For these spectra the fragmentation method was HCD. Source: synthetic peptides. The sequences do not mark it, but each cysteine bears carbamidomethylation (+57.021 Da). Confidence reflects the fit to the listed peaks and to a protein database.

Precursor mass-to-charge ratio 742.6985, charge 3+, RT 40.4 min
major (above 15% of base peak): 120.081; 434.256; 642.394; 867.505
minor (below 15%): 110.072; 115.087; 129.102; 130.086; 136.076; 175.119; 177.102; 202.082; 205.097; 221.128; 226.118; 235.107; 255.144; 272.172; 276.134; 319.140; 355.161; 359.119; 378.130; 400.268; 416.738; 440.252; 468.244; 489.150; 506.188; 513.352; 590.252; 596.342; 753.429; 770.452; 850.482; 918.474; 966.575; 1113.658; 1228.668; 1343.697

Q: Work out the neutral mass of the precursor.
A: Taking the proton mass 1.00728 off the m/z and then multiplying by 3 gives 2225.074 Da.

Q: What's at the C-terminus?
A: R (arginine).

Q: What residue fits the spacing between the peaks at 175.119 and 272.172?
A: They sit 97.053 apart, and that matches proline (P) (residue mass 97.053).

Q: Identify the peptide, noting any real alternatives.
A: FGNSTTFQDDFVPQEIKPR
Match confidence: very strong, 99%

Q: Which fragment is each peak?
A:
867.505 y7
120.081 F immonium
642.394 y5
434.256 y7 2+
513.352 y4
355.161 int PQE
272.172 y2
770.452 y6
226.118 int PQ
175.119 y1
400.268 y3
468.244 int PQEI
850.482 y7-NH3
966.575 y8
205.097 b2
506.188 int FQDD
1343.697 y11
359.119 int QDD
276.134 int FQ
319.140 b3
177.102 a2
753.429 y6-NH3
255.144 y2-NH3
590.252 b6-H2O
378.130 int DDF
596.342 int PQEIK
1228.668 y10
202.082 int NS